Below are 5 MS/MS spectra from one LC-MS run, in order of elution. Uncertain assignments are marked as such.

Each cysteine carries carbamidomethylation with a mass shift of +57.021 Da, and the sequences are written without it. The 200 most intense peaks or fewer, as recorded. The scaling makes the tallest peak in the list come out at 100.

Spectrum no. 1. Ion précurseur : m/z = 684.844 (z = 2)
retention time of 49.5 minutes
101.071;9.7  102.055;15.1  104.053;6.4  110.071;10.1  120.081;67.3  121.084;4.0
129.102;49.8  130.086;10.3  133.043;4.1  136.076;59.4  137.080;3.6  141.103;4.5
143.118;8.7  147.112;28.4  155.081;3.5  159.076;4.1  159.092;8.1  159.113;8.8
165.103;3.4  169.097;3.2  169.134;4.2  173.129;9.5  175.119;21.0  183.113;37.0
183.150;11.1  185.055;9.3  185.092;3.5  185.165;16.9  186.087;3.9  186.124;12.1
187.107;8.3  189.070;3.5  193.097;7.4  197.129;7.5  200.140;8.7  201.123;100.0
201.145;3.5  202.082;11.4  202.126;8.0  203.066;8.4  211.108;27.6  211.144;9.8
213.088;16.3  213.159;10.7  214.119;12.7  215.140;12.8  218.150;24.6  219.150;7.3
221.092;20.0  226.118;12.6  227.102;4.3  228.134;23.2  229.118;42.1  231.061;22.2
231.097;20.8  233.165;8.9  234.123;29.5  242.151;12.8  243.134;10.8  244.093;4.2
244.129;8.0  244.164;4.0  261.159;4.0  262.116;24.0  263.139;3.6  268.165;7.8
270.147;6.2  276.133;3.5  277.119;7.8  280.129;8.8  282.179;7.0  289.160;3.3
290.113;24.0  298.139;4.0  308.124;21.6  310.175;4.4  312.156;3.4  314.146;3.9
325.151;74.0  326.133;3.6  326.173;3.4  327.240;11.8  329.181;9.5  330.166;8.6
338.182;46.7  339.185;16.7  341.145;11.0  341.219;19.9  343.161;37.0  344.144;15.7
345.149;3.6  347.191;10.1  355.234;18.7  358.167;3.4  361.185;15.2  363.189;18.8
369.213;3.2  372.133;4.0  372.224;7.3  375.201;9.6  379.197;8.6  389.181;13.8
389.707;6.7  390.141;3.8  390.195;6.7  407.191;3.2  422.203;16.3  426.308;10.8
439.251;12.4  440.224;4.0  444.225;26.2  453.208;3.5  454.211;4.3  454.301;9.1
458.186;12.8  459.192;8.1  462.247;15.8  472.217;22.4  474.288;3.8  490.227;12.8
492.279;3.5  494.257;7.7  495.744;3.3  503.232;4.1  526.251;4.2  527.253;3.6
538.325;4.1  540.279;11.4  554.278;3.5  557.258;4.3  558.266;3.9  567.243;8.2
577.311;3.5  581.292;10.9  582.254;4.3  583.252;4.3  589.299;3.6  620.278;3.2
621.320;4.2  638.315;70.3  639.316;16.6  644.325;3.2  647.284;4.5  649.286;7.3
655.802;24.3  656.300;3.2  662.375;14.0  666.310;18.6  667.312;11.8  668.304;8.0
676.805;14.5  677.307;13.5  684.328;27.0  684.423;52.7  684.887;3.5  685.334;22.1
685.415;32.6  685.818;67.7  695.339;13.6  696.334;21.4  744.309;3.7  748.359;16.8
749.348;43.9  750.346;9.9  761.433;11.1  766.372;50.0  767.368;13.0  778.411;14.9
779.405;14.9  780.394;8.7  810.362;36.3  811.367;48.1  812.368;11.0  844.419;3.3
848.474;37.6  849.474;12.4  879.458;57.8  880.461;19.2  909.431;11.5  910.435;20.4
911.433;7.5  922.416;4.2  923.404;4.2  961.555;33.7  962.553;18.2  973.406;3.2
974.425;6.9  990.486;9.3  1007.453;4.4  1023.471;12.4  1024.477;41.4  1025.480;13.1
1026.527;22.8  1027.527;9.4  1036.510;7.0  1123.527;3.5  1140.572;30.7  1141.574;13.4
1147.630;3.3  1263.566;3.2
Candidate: EVNFLQGSFEAK
Confidence: leaning, 75%
Not ruled out: anything else [doubtful, 25%]
Marked peaks: 101.071 = imm(Q); 102.055 = a1; 120.081 = imm(F); 121.084 = imm(F)+i; 129.102 = y1-H2O; 130.086 = y1-NH3; 147.112 = y1; 200.140 = y2-H2O; 201.123 = a2; 202.126 = a2+i; 211.108 = b2-H2O; 218.150 = y2; 229.118 = b2; 325.151 = b3-H2O; 326.133 = b3-NH3; 329.181 = y3-H2O; 330.166 = y3-NH3; 343.161 = b3; 347.191 = y3; 361.185 = internal VNF; 375.201 = internal NFL; 472.217 = b4-H2O; 490.227 = b4; 494.257 = y4; 581.292 = y5; 638.315 = y6; 639.316 = y6+i; 748.359 = y7-H2O; 749.348 = y7-NH3; 750.346 = y7-NH3+i; 766.372 = y7; 879.458 = y8; 880.461 = y8+i; 1026.527 = y9; 1027.527 = y9+i; 1123.527 = y10-NH3; 1140.572 = y10; 1141.574 = y10+i

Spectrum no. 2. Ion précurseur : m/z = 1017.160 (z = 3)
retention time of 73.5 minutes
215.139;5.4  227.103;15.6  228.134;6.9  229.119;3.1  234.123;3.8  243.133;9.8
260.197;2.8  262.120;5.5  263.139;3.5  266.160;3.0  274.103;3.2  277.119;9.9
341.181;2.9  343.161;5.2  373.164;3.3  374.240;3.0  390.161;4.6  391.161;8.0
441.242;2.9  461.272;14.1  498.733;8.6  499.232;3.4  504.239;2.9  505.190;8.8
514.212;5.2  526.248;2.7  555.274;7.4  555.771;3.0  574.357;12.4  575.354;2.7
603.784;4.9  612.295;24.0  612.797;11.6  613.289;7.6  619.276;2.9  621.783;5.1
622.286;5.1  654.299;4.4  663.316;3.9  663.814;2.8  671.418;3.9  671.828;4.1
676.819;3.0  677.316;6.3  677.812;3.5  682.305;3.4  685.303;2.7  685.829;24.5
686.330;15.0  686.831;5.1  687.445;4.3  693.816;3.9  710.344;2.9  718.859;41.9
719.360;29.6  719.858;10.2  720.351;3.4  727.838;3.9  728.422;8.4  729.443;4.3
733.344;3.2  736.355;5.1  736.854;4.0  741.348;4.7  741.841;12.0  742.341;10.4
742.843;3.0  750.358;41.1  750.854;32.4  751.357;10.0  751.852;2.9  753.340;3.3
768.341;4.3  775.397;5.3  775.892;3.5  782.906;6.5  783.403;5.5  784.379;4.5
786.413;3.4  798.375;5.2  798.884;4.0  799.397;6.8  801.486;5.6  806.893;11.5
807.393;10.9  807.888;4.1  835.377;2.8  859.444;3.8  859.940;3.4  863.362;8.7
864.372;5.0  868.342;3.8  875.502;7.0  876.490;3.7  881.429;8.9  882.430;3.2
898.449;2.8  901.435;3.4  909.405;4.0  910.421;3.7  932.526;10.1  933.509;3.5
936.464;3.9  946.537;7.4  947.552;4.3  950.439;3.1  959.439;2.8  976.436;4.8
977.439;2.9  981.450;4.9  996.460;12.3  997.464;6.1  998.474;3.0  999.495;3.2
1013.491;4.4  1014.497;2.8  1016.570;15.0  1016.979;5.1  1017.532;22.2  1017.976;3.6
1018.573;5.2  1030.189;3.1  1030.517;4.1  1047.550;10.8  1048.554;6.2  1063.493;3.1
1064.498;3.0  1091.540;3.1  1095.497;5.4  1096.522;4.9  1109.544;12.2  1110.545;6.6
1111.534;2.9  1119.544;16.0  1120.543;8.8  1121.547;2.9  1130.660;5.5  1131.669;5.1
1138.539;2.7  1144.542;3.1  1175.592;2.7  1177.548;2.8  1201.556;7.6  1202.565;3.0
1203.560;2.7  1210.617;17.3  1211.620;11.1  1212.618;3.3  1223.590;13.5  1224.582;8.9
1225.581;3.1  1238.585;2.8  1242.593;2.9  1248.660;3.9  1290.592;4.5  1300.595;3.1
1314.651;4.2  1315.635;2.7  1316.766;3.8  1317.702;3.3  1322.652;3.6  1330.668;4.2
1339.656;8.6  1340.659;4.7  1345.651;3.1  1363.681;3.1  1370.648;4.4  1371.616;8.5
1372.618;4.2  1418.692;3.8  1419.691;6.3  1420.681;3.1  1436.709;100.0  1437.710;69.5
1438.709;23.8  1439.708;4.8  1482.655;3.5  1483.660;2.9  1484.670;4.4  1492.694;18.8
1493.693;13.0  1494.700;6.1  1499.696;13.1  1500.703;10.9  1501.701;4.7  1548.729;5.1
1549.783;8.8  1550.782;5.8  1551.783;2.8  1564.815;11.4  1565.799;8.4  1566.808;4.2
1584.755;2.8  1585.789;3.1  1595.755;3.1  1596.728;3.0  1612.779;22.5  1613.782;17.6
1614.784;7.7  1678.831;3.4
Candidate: KHMEQNLDLNFEIPEYDMNILSNLK at M+1
Confidence: fairly confident, 90%
Matched intensity: 64%
Marked peaks: 215.139 = internal EI-CO; 227.103 = internal PE; 228.134 = internal NL; 229.119 = internal LD; 234.123 = internal NF-CO; 243.133 = internal EI; 260.197 = y2; 262.120 = internal NF; 266.160 = b2; 277.119 = internal FE; 343.161 = internal NLD; 374.240 = y3; 391.161 = internal NFE; 461.272 = y4; 498.733 = b8^2; 499.232 = b8^2+i; 505.190 = internal PEYD; 526.248 = b4; 555.274 = b9^2; 555.771 = b9^2+i; 574.357 = y5; 603.784 = b10-NH3^2; 612.295 = b10^2; 612.797 = b10^2+i; 654.299 = b5; 676.819 = b11-H2O^2; 677.316 = b11-NH3^2; 677.812 = b11-NH3^2+i; 685.829 = b11^2; 686.330 = b11^2+i; 686.831 = b11^2+2i; 687.445 = y6; 710.344 = y12-NH3^2; 718.859 = y12^2; 719.360 = y12^2+i; 719.858 = y12^2+2i; 741.348 = b12-H2O^2; 741.841 = b12-NH3^2; 742.341 = b12-NH3^2+i; 742.843 = b12-NH3^2+2i; 750.358 = b12^2; 750.854 = b12^2+i; 751.357 = b12^2+2i; 751.852 = b12^2+3i; 768.341 = b6; 775.397 = y13^2; 775.892 = y13^2+i; 798.375 = b13-NH3^2; 801.486 = y7; 806.893 = b13^2; 807.393 = b13^2+i; 807.888 = b13^2+2i; 881.429 = b7; 882.430 = b7+i; 932.526 = y8; 996.460 = b8; 997.464 = b8+i; 998.474 = b8+2i; 1047.550 = y9; 1048.554 = y9+i; 1091.540 = b9-H2O; 1109.544 = b9; 1110.545 = b9+i; 1210.617 = y10; 1211.620 = y10+i; 1212.618 = y10+2i; 1223.590 = b10; 1339.656 = y11; 1340.659 = y11+i; 1370.648 = b11; 1418.692 = y12-H2O; 1419.691 = y12-NH3; 1436.709 = y12; 1437.710 = y12+i; 1438.709 = y12+2i; 1439.708 = y12+3i; 1482.655 = b12-NH3; 1483.660 = b12-NH3+i; 1484.670 = b12-NH3+2i; 1499.696 = b12; 1500.703 = b12+i; 1501.701 = b12+2i; 1549.783 = y13; 1550.782 = y13+i; 1551.783 = y13+2i; 1595.755 = b13-NH3; 1612.779 = b13; 1613.782 = b13+i; 1614.784 = b13+2i; 1678.831 = y14

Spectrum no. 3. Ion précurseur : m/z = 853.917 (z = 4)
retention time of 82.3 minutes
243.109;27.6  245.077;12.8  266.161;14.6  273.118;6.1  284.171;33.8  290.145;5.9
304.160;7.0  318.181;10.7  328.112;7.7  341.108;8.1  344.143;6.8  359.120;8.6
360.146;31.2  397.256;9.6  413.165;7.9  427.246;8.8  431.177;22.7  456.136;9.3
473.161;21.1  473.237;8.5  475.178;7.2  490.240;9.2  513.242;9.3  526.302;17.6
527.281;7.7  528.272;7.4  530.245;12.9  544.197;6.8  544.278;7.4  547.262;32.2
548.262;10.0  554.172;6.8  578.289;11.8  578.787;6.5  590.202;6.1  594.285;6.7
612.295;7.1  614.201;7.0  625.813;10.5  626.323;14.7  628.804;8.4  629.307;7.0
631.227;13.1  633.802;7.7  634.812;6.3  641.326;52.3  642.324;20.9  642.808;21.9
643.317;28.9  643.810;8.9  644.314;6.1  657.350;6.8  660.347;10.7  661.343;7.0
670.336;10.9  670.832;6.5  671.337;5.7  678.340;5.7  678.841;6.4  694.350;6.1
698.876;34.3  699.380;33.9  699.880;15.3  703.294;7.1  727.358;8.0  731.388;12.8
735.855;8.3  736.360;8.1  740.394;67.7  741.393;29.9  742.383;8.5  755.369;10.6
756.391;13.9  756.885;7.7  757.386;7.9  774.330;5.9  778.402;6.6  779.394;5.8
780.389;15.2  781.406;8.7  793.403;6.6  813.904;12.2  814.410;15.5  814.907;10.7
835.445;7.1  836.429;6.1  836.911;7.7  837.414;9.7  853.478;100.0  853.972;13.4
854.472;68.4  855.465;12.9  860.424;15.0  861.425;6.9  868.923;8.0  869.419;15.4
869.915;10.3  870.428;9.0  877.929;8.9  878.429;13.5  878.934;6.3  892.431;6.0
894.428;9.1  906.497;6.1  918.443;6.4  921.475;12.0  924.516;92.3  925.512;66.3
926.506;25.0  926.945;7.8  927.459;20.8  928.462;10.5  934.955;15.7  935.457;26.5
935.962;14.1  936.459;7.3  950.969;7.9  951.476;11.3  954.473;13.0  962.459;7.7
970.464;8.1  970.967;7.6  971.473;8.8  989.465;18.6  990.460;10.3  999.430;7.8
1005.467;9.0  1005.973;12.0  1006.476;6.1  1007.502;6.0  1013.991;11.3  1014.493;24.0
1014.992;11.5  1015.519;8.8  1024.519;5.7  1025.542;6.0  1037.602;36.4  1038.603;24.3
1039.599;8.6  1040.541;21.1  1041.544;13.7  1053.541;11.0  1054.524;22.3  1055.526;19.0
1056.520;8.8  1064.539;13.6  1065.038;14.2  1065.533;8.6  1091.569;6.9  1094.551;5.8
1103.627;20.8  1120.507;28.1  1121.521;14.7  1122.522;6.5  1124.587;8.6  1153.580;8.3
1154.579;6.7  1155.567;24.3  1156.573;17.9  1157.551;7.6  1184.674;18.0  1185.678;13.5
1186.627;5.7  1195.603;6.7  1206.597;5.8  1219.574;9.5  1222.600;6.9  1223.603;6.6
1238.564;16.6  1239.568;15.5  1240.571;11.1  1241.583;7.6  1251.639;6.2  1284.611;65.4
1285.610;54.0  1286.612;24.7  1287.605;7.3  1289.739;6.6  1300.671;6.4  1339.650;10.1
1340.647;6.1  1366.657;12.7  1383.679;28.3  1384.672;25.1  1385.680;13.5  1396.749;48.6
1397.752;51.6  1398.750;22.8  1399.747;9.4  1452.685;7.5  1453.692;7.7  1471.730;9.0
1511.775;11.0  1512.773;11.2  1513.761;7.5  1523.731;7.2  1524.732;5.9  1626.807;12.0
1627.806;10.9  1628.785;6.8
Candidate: TEEAVIHFLDEVSANQDDPDFLALVDEIHK at M+3
Confidence: confident, 99%
Matched intensity: 57%
Marked peaks: 243.109 = internal NQ; 245.077 = internal DE; 266.161 = y2-H2O; 273.118 = internal SAN; 284.171 = y2; 328.112 = internal DDP; 344.143 = internal DEV; 359.120 = internal QDD; 397.256 = y3; 413.165 = b4-H2O; 427.246 = y7^2; 431.177 = b4; 473.161 = internal NQDD; 473.237 = internal PDFL; 513.242 = internal HFLD; 526.302 = y4; 530.245 = b5; 544.278 = internal PDFLA; 578.289 = b10^2; 578.787 = b10^2+i; 633.802 = b11-H2O^2; 641.326 = y5; 642.324 = y5+i; 642.808 = b11^2; 698.876 = y12^2; 699.380 = y12^2+i; 699.880 = y12^2+2i; 735.855 = b13^2; 736.360 = b13^2+i; 740.394 = y6; 741.393 = y6+i; 756.391 = y13^2; 756.885 = y13^2+i; 757.386 = y13^2+2i; 780.389 = b7; 813.904 = y14^2; 814.410 = y14^2+i; 814.907 = y14^2+2i; 868.923 = y15-H2O^2; 869.419 = y15-NH3^2; 869.915 = y15-NH3^2+i; 877.929 = y15^2; 878.429 = y15^2+i; 878.934 = y15^2+2i; 892.431 = b16^2; 906.497 = y8-H2O; 924.516 = y8; 925.512 = y8+i; 927.459 = b8; 928.462 = b8+i; 934.955 = y16^2; 935.457 = y16^2+i; 935.962 = y16^2+2i; 936.459 = y16^2+3i; 1005.467 = y18-NH3^2; 1005.973 = y18-NH3^2+i; 1006.476 = y18-NH3^2+2i; 1013.991 = y18^2; 1014.493 = y18^2+i; 1014.992 = y18^2+2i; 1037.602 = y9; 1038.603 = y9+i; 1039.599 = y9+2i; 1040.541 = b9; 1041.544 = b9+i; 1054.524 = y19-H2O^2; 1155.567 = b10; 1156.573 = b10+i; 1184.674 = y10; 1185.678 = y10+i; 1284.611 = b11; 1285.610 = b11+i; 1286.612 = b11+2i; 1287.605 = b11+3i; 1383.679 = b12; 1384.672 = b12+i; 1385.680 = b12+2i; 1396.749 = y12; 1397.752 = y12+i; 1398.750 = y12+2i; 1399.747 = y12+3i; 1511.775 = y13; 1512.773 = y13+i; 1523.731 = b14-H2O; 1524.732 = b14-H2O+i; 1626.807 = y14; 1627.806 = y14+i

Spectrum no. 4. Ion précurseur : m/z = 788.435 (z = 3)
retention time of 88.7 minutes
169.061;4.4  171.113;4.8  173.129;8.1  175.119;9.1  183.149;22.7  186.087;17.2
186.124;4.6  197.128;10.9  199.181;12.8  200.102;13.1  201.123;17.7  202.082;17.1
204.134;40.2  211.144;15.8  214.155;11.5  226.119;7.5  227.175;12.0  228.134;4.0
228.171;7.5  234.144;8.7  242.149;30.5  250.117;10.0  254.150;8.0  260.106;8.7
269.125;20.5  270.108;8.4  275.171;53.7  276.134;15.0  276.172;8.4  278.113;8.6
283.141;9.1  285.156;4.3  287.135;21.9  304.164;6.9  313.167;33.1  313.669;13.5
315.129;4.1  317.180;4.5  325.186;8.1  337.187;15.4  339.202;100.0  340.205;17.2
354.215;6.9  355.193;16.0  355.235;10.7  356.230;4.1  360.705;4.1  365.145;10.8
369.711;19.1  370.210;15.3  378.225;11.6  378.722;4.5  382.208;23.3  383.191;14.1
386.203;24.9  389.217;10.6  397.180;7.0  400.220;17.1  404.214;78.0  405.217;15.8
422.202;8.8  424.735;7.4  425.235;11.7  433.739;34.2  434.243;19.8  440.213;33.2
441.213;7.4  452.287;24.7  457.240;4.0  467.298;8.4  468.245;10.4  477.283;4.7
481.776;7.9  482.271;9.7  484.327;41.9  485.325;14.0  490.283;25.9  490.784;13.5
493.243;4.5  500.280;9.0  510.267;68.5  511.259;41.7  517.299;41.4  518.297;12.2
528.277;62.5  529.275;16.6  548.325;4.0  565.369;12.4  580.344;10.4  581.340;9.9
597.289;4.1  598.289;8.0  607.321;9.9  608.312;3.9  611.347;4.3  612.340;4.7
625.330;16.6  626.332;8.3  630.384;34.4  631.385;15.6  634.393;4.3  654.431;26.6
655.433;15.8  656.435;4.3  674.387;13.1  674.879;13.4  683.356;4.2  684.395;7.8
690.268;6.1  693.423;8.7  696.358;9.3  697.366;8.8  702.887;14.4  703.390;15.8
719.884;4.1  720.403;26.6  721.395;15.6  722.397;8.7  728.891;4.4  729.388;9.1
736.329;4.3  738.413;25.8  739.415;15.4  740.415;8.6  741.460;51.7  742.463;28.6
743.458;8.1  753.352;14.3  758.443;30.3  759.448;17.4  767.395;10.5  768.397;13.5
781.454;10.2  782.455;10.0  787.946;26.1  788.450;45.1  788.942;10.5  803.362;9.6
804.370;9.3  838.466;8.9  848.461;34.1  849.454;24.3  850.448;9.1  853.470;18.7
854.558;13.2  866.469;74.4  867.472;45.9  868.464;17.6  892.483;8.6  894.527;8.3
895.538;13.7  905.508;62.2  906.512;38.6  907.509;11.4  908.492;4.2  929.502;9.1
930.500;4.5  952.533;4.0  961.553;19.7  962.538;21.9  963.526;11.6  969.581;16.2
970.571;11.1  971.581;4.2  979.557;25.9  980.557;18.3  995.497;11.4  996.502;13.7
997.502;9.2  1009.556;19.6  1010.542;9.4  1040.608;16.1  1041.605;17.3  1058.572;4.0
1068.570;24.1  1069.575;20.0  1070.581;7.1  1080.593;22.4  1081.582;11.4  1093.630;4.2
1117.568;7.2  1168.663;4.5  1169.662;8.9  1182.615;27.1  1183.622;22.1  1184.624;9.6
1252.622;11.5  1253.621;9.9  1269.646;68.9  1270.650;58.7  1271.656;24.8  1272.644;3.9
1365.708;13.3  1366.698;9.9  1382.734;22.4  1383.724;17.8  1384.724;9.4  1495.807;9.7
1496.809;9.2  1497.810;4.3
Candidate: QGTIGAPIQLLSNYFQLIEAGK at M+2
Confidence: confident, 99%
Matched intensity: 58%
Marked peaks: 169.061 = b2-NH3; 171.113 = internal IG; 173.129 = internal LS-CO; 183.149 = internal PI-CO; 186.087 = b2; 186.124 = y2-H2O; 199.181 = internal LL-CO; 201.123 = internal LS; 202.082 = internal SN; 204.134 = y2; 211.144 = internal PI; 214.155 = internal IQ-CO; 226.119 = internal GAP; 227.175 = internal LL; 242.149 = internal IQ; 250.117 = internal NY-CO; 269.125 = b3-H2O; 270.108 = b3-NH3; 275.171 = y3; 276.134 = internal FQ; 276.172 = y3+i; 278.113 = internal NY; 287.135 = b3; 339.202 = internal PIQ; 340.205 = internal PIQ+i; 355.235 = internal IQL; 365.145 = internal SNY; 382.208 = b4-H2O; 383.191 = b4-NH3; 386.203 = y4-H2O; 389.217 = internal FQL; 400.220 = b4; 404.214 = y4; 405.217 = y4+i; 440.213 = b5-NH3; 441.213 = b5-NH3+i; 452.287 = internal PIQL; 457.240 = b5; 500.280 = a6; 510.267 = b6-H2O; 517.299 = y5; 518.297 = y5+i; 528.277 = b6; 529.275 = b6+i; 565.369 = internal PIQLL; 607.321 = b7-H2O; 625.330 = b7; 626.332 = b7+i; 630.384 = y6; 631.385 = y6+i; 683.356 = y12-NH3^2; 720.403 = b8-H2O; 721.395 = b8-NH3; 722.397 = b8-NH3+i; 738.413 = b8; 739.415 = b8+i; 740.415 = b8+2i; 758.443 = y7; 759.448 = y7+i; 848.461 = b9-H2O; 866.469 = b9; 867.472 = b9+i; 905.508 = y8; 906.512 = y8+i; 907.509 = y8+2i; 961.553 = b10-H2O; 962.538 = b10-NH3; 979.557 = b10; 980.557 = b10+i; 1068.570 = y9; 1069.575 = y9+i; 1070.581 = y9+2i; 1182.615 = y10; 1183.622 = y10+i; 1184.624 = y10+2i; 1252.622 = y11-NH3; 1253.621 = y11-NH3+i; 1269.646 = y11; 1270.650 = y11+i; 1271.656 = y11+2i; 1365.708 = y12-NH3; 1382.734 = y12; 1495.807 = y13; 1496.809 = y13+i; 1497.810 = y13+2i

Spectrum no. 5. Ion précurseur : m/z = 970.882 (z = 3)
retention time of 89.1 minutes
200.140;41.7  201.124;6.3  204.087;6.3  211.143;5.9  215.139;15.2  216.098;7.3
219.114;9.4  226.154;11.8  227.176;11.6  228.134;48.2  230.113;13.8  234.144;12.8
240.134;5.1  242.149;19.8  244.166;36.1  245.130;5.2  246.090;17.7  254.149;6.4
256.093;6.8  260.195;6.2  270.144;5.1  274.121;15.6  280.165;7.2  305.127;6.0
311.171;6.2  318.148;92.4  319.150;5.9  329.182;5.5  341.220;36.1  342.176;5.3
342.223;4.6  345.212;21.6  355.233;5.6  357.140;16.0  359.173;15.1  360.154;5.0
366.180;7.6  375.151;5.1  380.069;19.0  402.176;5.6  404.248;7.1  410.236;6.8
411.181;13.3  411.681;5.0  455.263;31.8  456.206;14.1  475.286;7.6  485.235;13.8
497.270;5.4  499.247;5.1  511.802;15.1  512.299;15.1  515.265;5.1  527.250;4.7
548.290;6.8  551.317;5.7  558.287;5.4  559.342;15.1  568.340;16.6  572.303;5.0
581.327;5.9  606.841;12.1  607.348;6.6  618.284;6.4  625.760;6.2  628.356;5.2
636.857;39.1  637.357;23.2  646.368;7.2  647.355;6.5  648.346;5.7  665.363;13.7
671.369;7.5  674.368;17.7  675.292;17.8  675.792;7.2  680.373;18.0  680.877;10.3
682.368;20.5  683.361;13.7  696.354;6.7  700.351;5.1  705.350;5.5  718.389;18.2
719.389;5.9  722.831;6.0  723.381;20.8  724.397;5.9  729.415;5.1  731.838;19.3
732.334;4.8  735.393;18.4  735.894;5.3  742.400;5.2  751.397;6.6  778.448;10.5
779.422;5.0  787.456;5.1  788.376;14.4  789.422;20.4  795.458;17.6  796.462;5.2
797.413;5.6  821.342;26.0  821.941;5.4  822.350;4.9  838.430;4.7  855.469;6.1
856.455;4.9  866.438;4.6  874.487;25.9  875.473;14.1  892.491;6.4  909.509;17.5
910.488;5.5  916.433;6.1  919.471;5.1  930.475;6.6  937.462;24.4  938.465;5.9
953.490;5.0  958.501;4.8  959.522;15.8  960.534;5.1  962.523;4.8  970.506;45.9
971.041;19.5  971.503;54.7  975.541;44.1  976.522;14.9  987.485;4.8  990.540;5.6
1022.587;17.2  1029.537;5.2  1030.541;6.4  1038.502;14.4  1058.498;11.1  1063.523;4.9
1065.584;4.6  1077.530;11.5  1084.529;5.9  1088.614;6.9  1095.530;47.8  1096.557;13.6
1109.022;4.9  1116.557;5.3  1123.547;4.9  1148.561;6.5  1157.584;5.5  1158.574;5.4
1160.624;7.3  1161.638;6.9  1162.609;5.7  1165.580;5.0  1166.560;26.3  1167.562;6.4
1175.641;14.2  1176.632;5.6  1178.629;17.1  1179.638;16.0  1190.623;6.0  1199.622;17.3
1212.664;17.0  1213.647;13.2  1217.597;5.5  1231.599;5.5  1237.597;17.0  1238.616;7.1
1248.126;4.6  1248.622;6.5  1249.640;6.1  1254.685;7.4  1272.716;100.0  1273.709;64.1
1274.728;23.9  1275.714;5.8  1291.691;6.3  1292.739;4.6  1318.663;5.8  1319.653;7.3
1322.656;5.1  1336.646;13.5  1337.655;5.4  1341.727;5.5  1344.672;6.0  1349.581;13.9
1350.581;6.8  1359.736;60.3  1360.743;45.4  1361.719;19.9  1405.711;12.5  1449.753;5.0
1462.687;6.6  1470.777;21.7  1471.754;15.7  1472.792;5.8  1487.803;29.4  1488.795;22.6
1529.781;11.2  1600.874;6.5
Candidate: NLLNLNLNLSSLIQSPSITSIDTLTPK at M+1
Confidence: confident, 99%
Matched intensity: 41%
Marked peaks: 200.140 = a2; 201.124 = internal LS; 215.139 = internal IT; 216.098 = internal QS; 226.154 = y2-H2O; 227.176 = internal LL; 228.134 = b2; 242.149 = internal IQ; 244.166 = y2; 329.182 = y6-NH3^2; 341.220 = b3; 342.176 = internal NLN; 342.223 = b3+i; 345.212 = y3; 355.233 = internal LIQ; 455.263 = b4; 551.317 = b5-NH3; 559.342 = y5; 568.340 = b5; 636.857 = y12^2; 637.357 = y12^2+i; 665.363 = b6-NH3; 671.369 = y13-H2O^2; 674.368 = y6; 680.373 = y13^2; 680.877 = y13^2+i; 735.393 = y14-H2O^2; 735.894 = y14-H2O^2+i; 778.448 = b7-NH3; 787.456 = y7; 795.458 = b7; 796.462 = b7+i; 874.487 = y8; 892.491 = b8-NH3; 909.509 = b8; 958.501 = y9-NH3; 975.541 = y9; 1022.587 = b9; 1088.614 = y10; 1175.641 = y11; 1178.629 = b11-H2O; 1179.638 = b11-H2O+i; 1254.685 = y12-H2O; 1272.716 = y12; 1273.709 = y12+i; 1292.739 = b12-NH3; 1341.727 = y25^2; 1359.736 = y13; 1360.743 = y13+i; 1470.777 = y14-NH3; 1487.803 = y14; 1488.795 = y14+i; 1600.874 = y15

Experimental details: Species sampled: Psylliodes chrysocephalus. Proteins were cut into peptides with trypsin. Run on Q Exactive, fragmented with HCD.